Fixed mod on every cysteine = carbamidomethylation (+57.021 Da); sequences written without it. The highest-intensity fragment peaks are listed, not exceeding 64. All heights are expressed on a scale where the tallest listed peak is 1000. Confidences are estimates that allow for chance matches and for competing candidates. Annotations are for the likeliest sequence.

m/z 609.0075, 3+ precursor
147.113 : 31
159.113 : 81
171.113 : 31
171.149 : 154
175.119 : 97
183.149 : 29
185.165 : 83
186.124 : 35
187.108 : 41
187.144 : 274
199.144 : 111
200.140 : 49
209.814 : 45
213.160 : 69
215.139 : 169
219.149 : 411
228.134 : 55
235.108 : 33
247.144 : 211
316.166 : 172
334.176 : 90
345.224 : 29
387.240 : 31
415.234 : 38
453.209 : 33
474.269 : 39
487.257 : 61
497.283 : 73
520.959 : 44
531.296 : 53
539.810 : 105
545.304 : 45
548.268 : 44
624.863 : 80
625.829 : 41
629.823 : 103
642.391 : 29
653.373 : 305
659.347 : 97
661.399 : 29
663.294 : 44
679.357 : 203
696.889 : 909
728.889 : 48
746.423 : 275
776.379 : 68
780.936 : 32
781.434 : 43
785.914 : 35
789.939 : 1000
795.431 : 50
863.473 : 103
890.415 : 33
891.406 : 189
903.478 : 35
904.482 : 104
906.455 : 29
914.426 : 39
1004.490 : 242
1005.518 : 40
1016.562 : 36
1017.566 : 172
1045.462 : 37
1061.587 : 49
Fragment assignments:
175.119	y(1) +R
497.283	y(4) +PPQ
539.810	y(9)^2
624.863	y(11)^2 +GL
696.889	y(13)^2 +SG
746.423	y(14)^2 +V
789.939	y(15)^2 +S
863.473	y(16)^2 +F
247.144	b(2) +VF
334.176	b(3) +S
1061.587	y(9)-NH3
531.296	y(9)-NH3^2
780.936	y(15)-H2O^2
316.166	b(3)-H2O
415.234	b(4)-H2O
219.149	a(2)
159.113	SV-CO internal
171.113	GL internal
187.108	SV internal
228.134	GGL internal
235.108	FS internal
781.434	y(15)-H2O^2 iso1
Peptide call: VFSVSGGLPLSQRPPQR (confident, 98%)
Precursor error: +0.0 ppm | Bonds covered: 8 of 16 | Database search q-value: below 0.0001 | Protein match: 2-hydroxychromene-2-carboxylate isomerase (H16_A3134, Q0K712) | Protein positions: 44-60 | Protein's organism: Cupriavidus necator | Observed mass: 1824.001 Da | Residues the ladder does not order: S5-G6, G7-L8, P9-R13, P14-Q16

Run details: The sample was obtained from Cupriavidus necator H16. Proteins were digested with trypsin. The instrument in this experiment was Q Exactive HF; ions were fragmented by HCD.